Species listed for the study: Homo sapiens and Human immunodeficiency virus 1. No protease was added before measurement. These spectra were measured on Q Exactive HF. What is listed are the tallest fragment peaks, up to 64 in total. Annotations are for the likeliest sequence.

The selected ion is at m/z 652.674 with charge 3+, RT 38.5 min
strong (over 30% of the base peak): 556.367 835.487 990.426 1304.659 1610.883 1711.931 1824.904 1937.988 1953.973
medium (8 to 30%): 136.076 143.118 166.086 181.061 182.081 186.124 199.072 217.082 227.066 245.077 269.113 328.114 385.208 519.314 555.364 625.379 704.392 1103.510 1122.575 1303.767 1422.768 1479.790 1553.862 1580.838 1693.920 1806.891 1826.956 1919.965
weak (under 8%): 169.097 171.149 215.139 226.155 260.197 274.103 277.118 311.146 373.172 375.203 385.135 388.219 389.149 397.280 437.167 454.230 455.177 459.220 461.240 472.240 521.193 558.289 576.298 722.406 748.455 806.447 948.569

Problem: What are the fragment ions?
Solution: immonium Y 136.076, a2 217.082, b2-H2O 227.066, b2 245.077, y2 260.197, internal DTG 274.103, b3-H2O 328.114, b4-H2O 385.135, internal KTSA 388.219, y5 519.314, y7 748.455, y8 835.487, y9 948.569, b9-H2O 990.426, b10-H2O 1103.510, y12 1303.767, y14 1553.862, y15 1610.883, y16-H2O 1693.920, y16 1711.931, b17-H2O 1806.891, b17 1824.904, y17 1826.956

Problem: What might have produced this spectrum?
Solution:
1) EDTGSYRAQISTKTSAKL: near certain

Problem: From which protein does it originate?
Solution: SLAM family member 6 (SLAMF6, Q96DU3, Homo sapiens), residues 102 to 119.

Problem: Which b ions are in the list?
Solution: b2 and b17.

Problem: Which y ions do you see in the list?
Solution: y2, y5, y7, y8, y9, y12, y14, y15, y16 and y17.

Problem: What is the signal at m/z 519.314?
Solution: m/z 519.314 is assigned as y5, that is, the last 5 residues (TSAKL), charge 1+.